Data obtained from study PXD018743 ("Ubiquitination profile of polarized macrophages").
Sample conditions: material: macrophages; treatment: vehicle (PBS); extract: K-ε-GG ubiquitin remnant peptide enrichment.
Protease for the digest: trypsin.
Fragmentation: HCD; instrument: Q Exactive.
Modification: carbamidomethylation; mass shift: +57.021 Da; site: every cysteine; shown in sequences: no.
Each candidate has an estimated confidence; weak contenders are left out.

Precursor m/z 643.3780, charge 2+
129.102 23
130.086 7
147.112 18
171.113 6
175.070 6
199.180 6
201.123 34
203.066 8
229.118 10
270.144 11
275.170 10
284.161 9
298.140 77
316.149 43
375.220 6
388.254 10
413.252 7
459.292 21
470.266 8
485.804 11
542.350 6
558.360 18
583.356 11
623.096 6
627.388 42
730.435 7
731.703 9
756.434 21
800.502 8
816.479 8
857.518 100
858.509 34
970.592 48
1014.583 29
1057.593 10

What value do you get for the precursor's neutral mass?
Multiplying (m/z − 1.00728) by 2 gives a neutral mass of 1284.741 Da.

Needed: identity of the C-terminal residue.
K, that is, lysine.

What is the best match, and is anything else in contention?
{"DSIIGK(+114.04)VAIQK": "99%"}

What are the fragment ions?
y1-H2O	129.102
y1-NH3	130.086
y1	147.112
IG internal	171.113
a2	175.070
SI internal	201.123
b2	203.066
y2	275.170
b3-H2O	298.140
b3	316.149
y3	388.254
IGK(+114.04) internal	413.252
y4	459.292
y8++	485.804
y9++	542.350
y5	558.360
y6	800.502
y7	857.518
y8	970.592